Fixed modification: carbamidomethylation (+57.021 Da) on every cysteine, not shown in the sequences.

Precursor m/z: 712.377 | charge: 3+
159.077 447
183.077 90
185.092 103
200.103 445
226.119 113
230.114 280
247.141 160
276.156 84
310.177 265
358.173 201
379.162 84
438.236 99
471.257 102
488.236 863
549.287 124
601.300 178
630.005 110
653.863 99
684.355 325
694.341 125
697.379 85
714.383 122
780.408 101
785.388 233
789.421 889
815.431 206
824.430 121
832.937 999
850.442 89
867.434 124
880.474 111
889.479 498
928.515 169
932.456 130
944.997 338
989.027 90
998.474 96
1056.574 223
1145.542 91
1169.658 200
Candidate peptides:
1) SAAQLSPSSHLQLTLYQYK: 0.99
Formula: C96H151N25O30
Calculated monoisotopic mass: 2134.1059 Da
Bonds covered: 15 of 18
From protein: Prostaglandin E synthase 2 (Ptges2, A0A8C2M156)
Protein positions: 89-107
Protein's organism: Cricetulus griseus
Measured neutral mass: 2134.109 Da
Order taken from the database: S1-A2, P7-S8, Y18-K19
Identified fragments: {"y2": 310.18, "y3": 438.24, "y4": 601.30, "y5": 714.38, "y6": 815.43, "y7": 928.52, "y8": 1056.57, "y9": 1169.66, "y10^2": 653.86, "y11^2": 697.38, "y13^2": 789.42, "y14^2": 832.94, "y15^2": 889.48, "y17^2": 989.03, "b2": 159.08, "b3": 230.11, "b4": 358.17, "b5": 471.26, "y13-18^2": 780.41, "y14-17^2": 824.43, "y15-18^2": 880.47, "y16-17^2": 945.00, "internal-SP": 185.09, "internal-AQ": 200.10}

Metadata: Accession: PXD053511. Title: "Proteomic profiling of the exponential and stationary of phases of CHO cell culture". The sample material stems from Cricetulus griseus. The sample: strain: CHO-K1GS (non-antibody producing); material: cell pellet; medium: CD FortiCHO with 4 mM L-glutamine; treatment: cycloheximide before harvest; dose: 100 µg/ml for 5 min; time: 96 h (exponential phase). Digestion enzyme: trypsin. Spectra from Orbitrap Eclipse, fragmentation method HCD.